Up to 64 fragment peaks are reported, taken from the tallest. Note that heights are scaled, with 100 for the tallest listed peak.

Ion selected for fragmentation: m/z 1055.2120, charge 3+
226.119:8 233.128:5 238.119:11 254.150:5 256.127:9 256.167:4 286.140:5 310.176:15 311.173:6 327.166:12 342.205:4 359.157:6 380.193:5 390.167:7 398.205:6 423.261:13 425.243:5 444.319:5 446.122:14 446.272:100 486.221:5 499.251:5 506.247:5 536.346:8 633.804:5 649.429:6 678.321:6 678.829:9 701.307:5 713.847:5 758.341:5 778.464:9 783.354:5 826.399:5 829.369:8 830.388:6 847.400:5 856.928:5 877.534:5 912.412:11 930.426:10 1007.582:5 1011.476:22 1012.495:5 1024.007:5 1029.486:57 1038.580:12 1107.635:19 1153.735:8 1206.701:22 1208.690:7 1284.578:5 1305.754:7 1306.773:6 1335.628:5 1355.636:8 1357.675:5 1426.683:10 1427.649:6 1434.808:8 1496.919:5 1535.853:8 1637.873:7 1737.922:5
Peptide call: KAEEGGEGATVPSAAATTTEVVTEVELLLYK
Est. probability: 0.99
Mods: none | Chemical formula: C138H227N33O51 | Calculated monoisotopic mass: 3162.6184 Da | Explained intensity: 55% | Bond coverage: 18 of 30 | From protein: Zinc finger protein 574 (ZNF574, Q6ZN55) | Species: Homo sapiens | Precursor neutral mass: 3162.614 Da
Marked peaks: PSA-H2O internal 238.119; PSA internal 256.127; y_2 310.176; b_3-H2O 311.173; PSAA internal 327.166; VEL internal 342.205; EGAT internal 359.157; PSAAA internal 398.205; y_3 423.261; PSAAAT internal 499.251; b_11-H2O^2 506.247; y_4 536.346; b_14-H2O^2 633.804; y_5 649.429; b_15^2 678.321; b_7 701.307; b_16^2 713.847; b_8 758.341; y_6 778.464; b_9 829.369; y_7 877.534; b_10-H2O 912.412; b_10 930.426; b_11-H2O 1011.476; b_11 1029.486; y_9 1107.635; y_10 1206.701; y_11 1305.754; b_15 1355.636; b_16 1426.683; y_12 1434.808; y_13 1535.853; y_15 1737.922

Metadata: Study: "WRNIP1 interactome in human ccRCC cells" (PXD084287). The sample comes from Homo sapiens. Sample conditions: strain: 786-O; material: cell lysate immunoprecipitate; health: clear cell renal cell carcinoma; treatment: MG132; time: 6 h; extract: anti-WRNIP1 immunoprecipitation. The peptides result from digestion with trypsin. For these measurements the instrument was Q Exactive HF and fragmentation was done by HCD.